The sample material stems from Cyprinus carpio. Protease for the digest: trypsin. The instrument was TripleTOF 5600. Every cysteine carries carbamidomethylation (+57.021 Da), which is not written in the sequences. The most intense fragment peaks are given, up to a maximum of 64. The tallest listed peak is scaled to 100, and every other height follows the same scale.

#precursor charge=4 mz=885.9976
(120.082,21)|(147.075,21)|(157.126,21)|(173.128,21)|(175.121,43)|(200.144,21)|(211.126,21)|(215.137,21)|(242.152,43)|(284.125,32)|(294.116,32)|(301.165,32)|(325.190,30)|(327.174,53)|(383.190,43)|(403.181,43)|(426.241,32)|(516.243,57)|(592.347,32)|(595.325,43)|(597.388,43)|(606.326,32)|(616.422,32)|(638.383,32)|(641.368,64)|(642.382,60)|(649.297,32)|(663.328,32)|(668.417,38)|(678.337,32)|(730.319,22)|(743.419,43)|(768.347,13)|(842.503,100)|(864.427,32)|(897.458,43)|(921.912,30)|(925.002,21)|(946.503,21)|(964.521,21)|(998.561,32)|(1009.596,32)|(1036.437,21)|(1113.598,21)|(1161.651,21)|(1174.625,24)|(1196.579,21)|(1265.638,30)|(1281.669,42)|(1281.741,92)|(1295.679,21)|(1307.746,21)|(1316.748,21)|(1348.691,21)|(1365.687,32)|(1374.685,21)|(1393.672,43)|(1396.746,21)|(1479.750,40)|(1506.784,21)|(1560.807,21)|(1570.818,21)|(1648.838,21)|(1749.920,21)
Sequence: AGLADEDGRLGPLQLLTAGAIAGVPAASLVTPADVIK
ID confidence: 0.60
Alternative assignments: something else [0.40]
Precursor neutral mass: 3539.961 Da
Fragment assignments: 842.503 [y8] | 1281.741 [y13] | 641.368 [y13(2+)] | 642.382 [y6] | 242.152 [b3] | 383.190 [int PADV] | 743.419 [y7] | 284.125 [int PAD] | 1009.596 [y22-NH3(2+)] | 325.190 [int AGVP] | 1265.638 [b13] | 925.002 [b19(2+)] | 1506.784 [b15]